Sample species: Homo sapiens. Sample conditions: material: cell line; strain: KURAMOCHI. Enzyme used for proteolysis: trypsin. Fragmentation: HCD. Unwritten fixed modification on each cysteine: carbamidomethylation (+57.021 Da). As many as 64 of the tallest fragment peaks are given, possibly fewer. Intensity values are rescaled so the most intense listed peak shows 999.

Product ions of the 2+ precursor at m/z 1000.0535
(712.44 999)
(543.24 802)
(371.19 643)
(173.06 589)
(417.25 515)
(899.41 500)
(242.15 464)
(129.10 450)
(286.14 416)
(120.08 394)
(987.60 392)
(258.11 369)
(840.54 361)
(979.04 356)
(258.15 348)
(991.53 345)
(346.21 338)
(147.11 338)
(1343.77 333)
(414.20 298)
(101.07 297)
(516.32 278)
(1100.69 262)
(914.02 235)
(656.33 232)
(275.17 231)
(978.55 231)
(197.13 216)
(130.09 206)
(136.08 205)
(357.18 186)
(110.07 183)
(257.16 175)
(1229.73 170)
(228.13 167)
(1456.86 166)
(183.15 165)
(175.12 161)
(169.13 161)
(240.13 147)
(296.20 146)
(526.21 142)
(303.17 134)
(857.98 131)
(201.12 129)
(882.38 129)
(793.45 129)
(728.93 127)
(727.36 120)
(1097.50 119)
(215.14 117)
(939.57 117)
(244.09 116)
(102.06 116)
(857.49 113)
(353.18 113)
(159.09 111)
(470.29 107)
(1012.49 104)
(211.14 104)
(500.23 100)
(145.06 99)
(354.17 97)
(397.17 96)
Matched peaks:
m/z 101.07: Imm-Q
m/z 102.06: Imm-E
m/z 120.08: Imm-F
m/z 129.10: y1-H2O
m/z 130.09: y1-NH3
m/z 145.06: a1
m/z 147.11: y1
m/z 169.13: PV-CO internal
m/z 173.06: b1
m/z 197.13: PV internal
m/z 228.13: LN internal
m/z 242.15: LQ internal
m/z 244.09: NE internal
m/z 257.16: y2-H2O
m/z 258.11: QE internal
m/z 258.15: a2
m/z 275.17: y2
m/z 286.14: b2
m/z 296.20: PVV internal
m/z 346.21: y3
m/z 353.18: LQE-H2O internal
m/z 357.18: ELN internal
m/z 371.19: LQE internal
m/z 397.17: b3-NH3
m/z 414.20: b3
m/z 417.25: y4
m/z 516.32: y5
m/z 526.21: b4-NH3
m/z 543.24: b4
m/z 656.33: b5
m/z 712.44: y7
m/z 728.93: y13++
m/z 793.45: y14++
m/z 840.54: y8
m/z 882.38: b7-NH3
m/z 899.41: b7
m/z 914.02: y16++
m/z 987.60: y9
m/z 991.53: parent-NH3++
m/z 1012.49: b8
m/z 1100.69: y10
m/z 1229.73: y11
m/z 1343.77: y12
m/z 1456.86: y13
Matches: {"(+43.01)-ELQELNELFKPVVAAQK": "99%"}
Elemental formula: C90H147N23O28
Error: +6.9 ppm
Matched intensity: 82%
Protein match: Zinc finger CCCH domain-containing protein 15 (ZC3H15, Q8WU90)
Residues: 77-93
Taxon: Homo sapiens
Neutral mass: 1998.092 Da